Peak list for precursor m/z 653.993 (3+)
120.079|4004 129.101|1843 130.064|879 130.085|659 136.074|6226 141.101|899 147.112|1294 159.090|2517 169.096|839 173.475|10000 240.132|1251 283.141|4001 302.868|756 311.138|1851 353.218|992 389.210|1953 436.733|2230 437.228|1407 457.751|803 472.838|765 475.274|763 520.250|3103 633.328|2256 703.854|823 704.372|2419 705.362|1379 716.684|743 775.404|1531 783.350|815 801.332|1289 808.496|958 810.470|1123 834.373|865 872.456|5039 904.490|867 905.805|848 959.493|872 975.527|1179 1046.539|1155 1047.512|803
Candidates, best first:
1) YFATFGNLSSPAAIMGNAK	firm
Modifications: none
Matched intensity: 61%
Bond coverage: 10 of 18
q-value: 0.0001
Measured neutral mass: 1958.957 Da
Order taken from the database: Y1-F2, A3-L8, G16-A18
Ions assigned:
- immonium F, 120.08
- y_1-H2O, 129.10
- y_1-NH3, 130.09
- immonium Y, 136.07
- int PA-CO, 141.10
- y_1, 147.11
- int PA, 169.10
- int PAA, 240.13
- a_2, 283.14
- b_2, 311.14
- int PAAI, 353.22
- y_4, 389.21
- y_9++, 436.73
- y_5, 520.25
- y_6, 633.33
- y_7, 704.37
- y_8, 775.40
- b_7-H2O, 783.35
- y_9, 872.46
- y_10, 959.49
- y_11, 1046.54

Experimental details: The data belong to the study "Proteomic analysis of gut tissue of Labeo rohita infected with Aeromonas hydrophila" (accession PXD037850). Origin (species): Labeo rohita. Conditions of this sample: material: intestine tissue; treatment: vehicle (PBS injection); time: 48 hours post infection. enzyme=trypsin. Mass spectrometer Orbitrap Fusion, fragmentation HCD.